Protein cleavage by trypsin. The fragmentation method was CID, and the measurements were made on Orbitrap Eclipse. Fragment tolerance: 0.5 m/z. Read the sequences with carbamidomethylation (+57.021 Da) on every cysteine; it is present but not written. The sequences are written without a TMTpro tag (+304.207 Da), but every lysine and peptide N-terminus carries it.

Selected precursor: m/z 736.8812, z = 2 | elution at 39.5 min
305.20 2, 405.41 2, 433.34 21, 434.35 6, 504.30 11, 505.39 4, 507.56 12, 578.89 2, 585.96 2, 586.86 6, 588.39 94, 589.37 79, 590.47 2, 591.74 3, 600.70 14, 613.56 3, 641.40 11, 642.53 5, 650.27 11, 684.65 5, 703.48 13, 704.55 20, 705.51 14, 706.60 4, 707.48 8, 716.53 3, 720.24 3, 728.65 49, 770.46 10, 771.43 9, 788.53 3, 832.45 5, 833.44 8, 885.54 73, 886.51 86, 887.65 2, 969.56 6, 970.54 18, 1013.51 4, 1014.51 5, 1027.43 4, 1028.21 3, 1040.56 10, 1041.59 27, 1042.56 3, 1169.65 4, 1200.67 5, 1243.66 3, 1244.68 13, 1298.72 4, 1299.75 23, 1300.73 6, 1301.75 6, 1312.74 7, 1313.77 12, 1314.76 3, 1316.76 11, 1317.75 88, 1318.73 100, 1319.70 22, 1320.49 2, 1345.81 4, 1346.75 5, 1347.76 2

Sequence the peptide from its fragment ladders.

With a charge of 2+, the precursor at m/z 736.8812 amounts to 1471.748 Da as a neutral molecule.

y series, read from the C-terminus, beginning at water plus a proton (19.018):
y(n) 588.39: +569.37 = a gap (could be H + K(+304.21), in either order)
y(n) 703.48: +115.09 = D
y(n) 832.45: +128.97 = E
y(n) 969.56: +137.11 = H
y(n) 1040.56: +71.00 = A
From the final y ion to the whole peptide (MH+): 432.20 = Q with the terminal +304.21

b ladder as read from the N-terminus, with a proton (1.007) as the base:
b1 433.34: +432.33 = Q with the terminal +304.21
b2 504.30: +70.96 = A
b3 641.40: +137.10 = H
b4 770.46: +129.06 = E
b5 885.54: +115.08 = D
b(n) 1013.51: +127.97 = a gap (could be Q, or A + G, in either order)
b(n) 1298.72: +285.21 = a gap (could be E + R, or V + W, in either order)
(MH+ - H2O) less the final b ion: 156.02 = R

So far the sequence reads QAHED<gap 127.97><gap 285.21>R, with masses in place of the unread parts.

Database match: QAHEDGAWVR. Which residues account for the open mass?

The gap of 127.97 is GA, calculated 128.059.
The gap of 285.21 is WV, calculated 285.148.
The whole peptide comes to 1471.749 Da, against 1471.748 measured.

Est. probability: 99%
Fragment annotation:
405.41 a1
433.34 b1
434.35 b1 M+1
504.30 b2
505.39 b2 M+1
507.56 b7(2+)
588.39 y5
613.56 a3
641.40 b3
642.53 b3 M+1
703.48 y6
770.46 b4
832.45 y7
885.54 b5
969.56 y8
1013.51 b7
1040.56 y9
1298.72 b9